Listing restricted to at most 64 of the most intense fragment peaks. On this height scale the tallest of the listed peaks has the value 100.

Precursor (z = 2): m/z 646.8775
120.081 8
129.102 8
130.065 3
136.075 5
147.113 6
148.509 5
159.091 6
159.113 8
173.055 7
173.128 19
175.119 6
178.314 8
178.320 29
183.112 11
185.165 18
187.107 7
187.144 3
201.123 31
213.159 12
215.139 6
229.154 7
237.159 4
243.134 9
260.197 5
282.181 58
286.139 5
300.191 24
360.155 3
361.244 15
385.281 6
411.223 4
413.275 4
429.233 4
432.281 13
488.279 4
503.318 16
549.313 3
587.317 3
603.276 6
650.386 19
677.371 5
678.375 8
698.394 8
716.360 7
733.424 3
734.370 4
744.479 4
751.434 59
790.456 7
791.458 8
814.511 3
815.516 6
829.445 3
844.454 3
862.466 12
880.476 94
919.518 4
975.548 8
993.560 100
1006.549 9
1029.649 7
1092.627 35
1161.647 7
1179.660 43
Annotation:
y1: 147.11
y2: 260.20
y3: 361.24
y4: 432.28
y5: 503.32
y6: 650.39
y7: 751.43
y8: 880.48
y9: 993.56
y10: 1092.63
y11: 1179.66
b2: 201.12
b3: 300.19
b4: 413.28
y1-18: 129.10
y7-18: 733.42
y8-18: 862.47
y9-18: 975.55
y9-18^2: 488.28
y11-18: 1161.65
b2-18: 183.11
b3-18: 282.18
a2: 173.13
a4: 385.28
int SV-28: 159.11
int VL-28: 185.17
int SV: 187.11
int TL-28: 187.14
int VL: 213.16
int TL: 215.14
int LE: 243.13
int SVLE: 429.23
immonium F: 120.08
Sequence: ISVLETFAATLK (very strong)
Mods: none; Monoisotopic mass: 1291.7388 Da; Error: +1.3 ppm; Share of listed intensity explained: 78%; Backbone bonds with an ion: 11 of 11; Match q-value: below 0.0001; Measured neutral mass: 1291.740 Da; Order not shown by the fragments: none

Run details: Cleaved with trypsin. Note that fragmentation was by HCD.